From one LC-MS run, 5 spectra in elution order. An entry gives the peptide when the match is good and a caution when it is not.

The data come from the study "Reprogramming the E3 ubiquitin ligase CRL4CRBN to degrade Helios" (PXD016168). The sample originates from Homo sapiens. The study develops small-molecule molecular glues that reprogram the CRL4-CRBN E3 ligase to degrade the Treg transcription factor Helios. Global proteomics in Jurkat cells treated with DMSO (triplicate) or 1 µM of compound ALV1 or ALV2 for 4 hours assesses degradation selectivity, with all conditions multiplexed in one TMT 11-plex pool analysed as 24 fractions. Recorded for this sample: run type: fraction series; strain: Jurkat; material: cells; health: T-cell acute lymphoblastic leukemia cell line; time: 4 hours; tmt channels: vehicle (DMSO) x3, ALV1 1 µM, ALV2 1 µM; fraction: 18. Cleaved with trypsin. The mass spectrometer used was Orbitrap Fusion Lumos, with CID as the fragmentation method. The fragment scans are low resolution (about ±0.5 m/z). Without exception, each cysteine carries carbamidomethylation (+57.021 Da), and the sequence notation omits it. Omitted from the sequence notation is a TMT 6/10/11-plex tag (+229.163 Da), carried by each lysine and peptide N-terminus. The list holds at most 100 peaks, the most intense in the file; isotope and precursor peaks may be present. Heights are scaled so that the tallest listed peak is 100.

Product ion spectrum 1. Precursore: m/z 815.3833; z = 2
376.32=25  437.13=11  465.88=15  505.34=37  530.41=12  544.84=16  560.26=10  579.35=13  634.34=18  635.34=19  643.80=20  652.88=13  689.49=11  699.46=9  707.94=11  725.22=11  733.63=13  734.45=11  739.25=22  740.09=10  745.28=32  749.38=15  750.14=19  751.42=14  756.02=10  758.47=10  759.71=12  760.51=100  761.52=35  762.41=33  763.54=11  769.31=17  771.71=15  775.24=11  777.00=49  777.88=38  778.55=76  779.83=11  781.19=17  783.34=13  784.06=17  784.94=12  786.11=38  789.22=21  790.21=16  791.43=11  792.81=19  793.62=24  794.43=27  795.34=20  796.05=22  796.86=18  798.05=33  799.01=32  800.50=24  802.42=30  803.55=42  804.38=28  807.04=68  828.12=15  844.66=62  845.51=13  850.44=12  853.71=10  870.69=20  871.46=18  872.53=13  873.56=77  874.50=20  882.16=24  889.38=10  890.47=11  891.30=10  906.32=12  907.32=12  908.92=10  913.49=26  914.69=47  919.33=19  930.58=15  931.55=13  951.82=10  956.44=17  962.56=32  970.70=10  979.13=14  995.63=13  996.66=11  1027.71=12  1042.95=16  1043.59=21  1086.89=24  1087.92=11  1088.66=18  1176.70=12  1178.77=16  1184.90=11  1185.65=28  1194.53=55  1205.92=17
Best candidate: no reliable match

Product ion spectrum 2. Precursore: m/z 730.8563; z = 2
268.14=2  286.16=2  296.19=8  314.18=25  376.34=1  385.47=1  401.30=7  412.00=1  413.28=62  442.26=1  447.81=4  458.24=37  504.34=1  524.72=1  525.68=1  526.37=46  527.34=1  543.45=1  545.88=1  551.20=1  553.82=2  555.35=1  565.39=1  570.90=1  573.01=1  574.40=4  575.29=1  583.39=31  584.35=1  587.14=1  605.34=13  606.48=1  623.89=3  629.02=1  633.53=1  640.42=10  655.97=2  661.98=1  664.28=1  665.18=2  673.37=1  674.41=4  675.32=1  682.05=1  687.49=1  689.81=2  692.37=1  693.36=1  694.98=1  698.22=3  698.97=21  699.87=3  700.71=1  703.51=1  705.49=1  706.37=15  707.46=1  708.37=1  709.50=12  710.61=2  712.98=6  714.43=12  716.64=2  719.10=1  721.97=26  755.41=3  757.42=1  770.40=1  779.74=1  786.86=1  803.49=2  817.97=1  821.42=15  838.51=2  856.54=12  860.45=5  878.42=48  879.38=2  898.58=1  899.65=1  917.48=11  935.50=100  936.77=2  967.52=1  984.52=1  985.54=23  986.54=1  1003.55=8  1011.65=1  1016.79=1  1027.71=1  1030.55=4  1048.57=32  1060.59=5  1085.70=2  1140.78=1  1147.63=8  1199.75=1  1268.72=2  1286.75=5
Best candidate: no reliable match

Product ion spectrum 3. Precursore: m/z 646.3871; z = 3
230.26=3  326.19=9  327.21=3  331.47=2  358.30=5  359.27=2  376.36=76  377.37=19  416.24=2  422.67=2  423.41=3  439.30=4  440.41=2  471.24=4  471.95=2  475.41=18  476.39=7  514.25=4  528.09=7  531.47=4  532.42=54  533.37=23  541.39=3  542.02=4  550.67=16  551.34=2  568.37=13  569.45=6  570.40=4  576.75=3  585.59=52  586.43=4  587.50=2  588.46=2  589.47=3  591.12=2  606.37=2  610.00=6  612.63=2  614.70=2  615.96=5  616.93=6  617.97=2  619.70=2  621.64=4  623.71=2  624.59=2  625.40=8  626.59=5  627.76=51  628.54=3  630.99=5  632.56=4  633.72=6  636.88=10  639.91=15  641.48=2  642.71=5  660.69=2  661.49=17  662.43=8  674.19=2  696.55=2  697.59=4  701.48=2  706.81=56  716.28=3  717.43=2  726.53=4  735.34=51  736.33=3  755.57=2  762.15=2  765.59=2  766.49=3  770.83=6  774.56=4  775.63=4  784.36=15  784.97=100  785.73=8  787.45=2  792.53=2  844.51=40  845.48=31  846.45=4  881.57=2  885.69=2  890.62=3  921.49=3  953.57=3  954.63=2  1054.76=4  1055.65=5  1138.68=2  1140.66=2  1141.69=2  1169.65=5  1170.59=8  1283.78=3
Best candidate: unidentified

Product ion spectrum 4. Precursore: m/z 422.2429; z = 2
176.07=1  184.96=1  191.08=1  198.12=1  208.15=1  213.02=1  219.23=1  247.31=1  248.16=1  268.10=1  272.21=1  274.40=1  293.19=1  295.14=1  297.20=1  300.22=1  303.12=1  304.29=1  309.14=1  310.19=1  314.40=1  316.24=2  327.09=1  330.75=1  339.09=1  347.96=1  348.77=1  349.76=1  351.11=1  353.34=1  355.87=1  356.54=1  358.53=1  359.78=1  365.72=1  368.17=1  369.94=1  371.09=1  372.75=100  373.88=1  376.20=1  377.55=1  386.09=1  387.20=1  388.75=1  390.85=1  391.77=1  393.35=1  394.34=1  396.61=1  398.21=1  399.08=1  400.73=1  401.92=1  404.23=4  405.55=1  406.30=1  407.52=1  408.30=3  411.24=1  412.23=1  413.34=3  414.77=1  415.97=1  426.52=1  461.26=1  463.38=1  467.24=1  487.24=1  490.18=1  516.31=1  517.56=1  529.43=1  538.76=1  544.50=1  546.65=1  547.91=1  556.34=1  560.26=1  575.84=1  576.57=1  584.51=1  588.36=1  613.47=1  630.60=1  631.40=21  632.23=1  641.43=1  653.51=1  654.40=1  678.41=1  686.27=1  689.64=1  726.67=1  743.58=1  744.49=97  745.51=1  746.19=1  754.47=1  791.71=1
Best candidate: no reliable match

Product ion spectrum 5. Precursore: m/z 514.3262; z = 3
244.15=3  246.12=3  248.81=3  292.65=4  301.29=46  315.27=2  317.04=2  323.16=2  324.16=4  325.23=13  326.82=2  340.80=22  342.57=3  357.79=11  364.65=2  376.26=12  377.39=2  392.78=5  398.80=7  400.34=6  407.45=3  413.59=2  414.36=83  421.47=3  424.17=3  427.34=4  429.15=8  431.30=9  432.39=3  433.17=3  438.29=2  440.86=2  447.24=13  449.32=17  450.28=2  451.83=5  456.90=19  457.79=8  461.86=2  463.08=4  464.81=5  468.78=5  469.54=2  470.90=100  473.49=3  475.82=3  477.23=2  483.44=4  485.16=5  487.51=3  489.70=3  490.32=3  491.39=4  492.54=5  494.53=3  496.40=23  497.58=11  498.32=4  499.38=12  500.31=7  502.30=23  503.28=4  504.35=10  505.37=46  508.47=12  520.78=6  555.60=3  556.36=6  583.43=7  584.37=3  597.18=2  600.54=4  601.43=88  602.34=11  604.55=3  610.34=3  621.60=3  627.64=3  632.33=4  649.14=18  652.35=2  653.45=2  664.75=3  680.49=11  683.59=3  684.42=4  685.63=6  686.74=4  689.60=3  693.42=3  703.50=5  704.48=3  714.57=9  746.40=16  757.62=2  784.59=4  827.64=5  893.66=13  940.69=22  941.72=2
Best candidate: SNLGLVQRRLR (confidence 90%)
Calculated mass: 1539.9524 Da
Protein: H(+)/Cl(-) exchange transporter 7 (CLCN7, P51798)
Residues whose order the peaks leave open: S1-N2, V6-Q7, R8-R11
Peaks accounted for:
357.79: b5(2+)
414.36: y6(2+)
431.30: b2
432.39: b2+i
470.90: y7(2+)
499.38: y8(2+)
508.47: precursor-H2O(3+)
600.54: y4
601.43: b4
602.34: b4+i
714.57: b5
827.64: y6
940.69: y7